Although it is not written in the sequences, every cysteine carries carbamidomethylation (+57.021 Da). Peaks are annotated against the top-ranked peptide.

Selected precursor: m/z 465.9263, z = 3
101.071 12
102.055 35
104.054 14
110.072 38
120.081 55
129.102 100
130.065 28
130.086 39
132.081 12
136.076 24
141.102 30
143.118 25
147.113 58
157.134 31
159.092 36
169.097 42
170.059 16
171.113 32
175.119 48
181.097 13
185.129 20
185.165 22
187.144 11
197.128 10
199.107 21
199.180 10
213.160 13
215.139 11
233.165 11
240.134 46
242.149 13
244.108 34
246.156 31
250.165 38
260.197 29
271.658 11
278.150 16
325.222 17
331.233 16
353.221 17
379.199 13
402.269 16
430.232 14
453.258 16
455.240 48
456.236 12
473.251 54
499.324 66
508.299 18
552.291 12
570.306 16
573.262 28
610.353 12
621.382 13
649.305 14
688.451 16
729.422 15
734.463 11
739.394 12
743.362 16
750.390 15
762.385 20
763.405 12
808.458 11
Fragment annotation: y1-18 at 129.10; y5 at 499.32; y1 at 147.11; b4 at 473.25; b4-18 at 455.24; internal PAA at 240.13; b2-17 at 169.10; y1-17 at 130.09; y5^2 at 250.17; imm. W at 159.09; imm. E at 102.06; y2 at 260.20; internal PAAL at 353.22; b5 at 570.31; y9-18^2 at 453.26; y3 at 331.23; y4 at 402.27; b7-18 at 750.39; b5-18 at 552.29; y6-18 at 610.35; y8-18 at 808.46
Likeliest peptide: KGWTPPTEPAALK (confidence 99%)
Molecular formula: C65H102N16O18; Theoretical neutral mass: 1394.7558 Da; Intensity explained: 46%; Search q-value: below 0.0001; Source protein: Peptidase M1 membrane alanine aminopeptidase domain-containing protein (MXAN_3159, Q1D7L1); Protein's organism: Myxococcus xanthus; Order not shown by the fragments: K1-T4, P6-E8

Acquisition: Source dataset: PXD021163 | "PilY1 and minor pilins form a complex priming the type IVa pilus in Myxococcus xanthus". This one is from Myxococcus xanthus DK 1622. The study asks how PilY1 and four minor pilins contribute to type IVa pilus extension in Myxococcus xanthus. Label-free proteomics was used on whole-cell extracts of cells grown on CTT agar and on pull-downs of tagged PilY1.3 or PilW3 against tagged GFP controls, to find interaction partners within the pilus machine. Conditions of this sample: strain: DK1622 derivative. The sample was digested using trypsin. The mass spectrometer was Q Exactive.